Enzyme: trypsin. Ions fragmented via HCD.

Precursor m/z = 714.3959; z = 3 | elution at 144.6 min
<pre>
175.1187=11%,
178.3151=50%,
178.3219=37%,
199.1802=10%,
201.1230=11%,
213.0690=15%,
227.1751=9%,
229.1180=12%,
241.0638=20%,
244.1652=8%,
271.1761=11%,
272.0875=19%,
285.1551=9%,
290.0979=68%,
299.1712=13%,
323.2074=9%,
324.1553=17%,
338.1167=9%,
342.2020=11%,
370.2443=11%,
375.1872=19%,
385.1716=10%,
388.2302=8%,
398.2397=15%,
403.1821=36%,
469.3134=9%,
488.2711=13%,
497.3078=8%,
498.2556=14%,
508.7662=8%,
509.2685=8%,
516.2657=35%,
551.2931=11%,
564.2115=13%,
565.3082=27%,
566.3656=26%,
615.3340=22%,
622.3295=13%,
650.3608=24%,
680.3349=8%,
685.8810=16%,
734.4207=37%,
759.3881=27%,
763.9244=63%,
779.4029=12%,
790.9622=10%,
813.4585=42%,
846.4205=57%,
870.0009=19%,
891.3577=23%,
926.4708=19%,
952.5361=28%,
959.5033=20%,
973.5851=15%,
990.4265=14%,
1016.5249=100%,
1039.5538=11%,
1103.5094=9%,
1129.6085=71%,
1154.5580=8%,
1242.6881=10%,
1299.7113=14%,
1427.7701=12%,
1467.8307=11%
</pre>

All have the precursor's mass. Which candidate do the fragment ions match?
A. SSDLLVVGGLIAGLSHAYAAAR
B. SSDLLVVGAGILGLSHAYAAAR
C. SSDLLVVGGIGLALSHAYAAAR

SSDLLVVGAGILGLSHAYAAAR, choice B.

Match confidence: 99%
Annotation: 175.1187 y1; 199.1802 internal LL-CO; 201.1230 internal LS; 227.1751 internal LL; 229.1180 internal DL; 272.0875 b3-H2O; 285.1551 internal VGAG; 290.0979 b3; 299.1712 internal GAGI; 342.2020 internal DLL; 375.1872 a4; 385.1716 b4-H2O; 388.2302 y4; 403.1821 b4; 488.2711 a5; 498.2556 b5-H2O; 508.7662 y10++; 509.2685 y10++ M+1; 516.2657 b5; 551.2931 y5; 565.3082 y11++; 615.3340 b6; 622.3295 y6; 650.3608 y13++; 685.8810 y14++; 759.3881 y7; 763.9244 y16++; 813.4585 y17++; 846.4205 y8; 870.0009 y18++; 959.5033 y9; 1016.5249 y10; 1129.6085 y11; 1242.6881 y12; 1299.7113 y13; 1427.7701 y15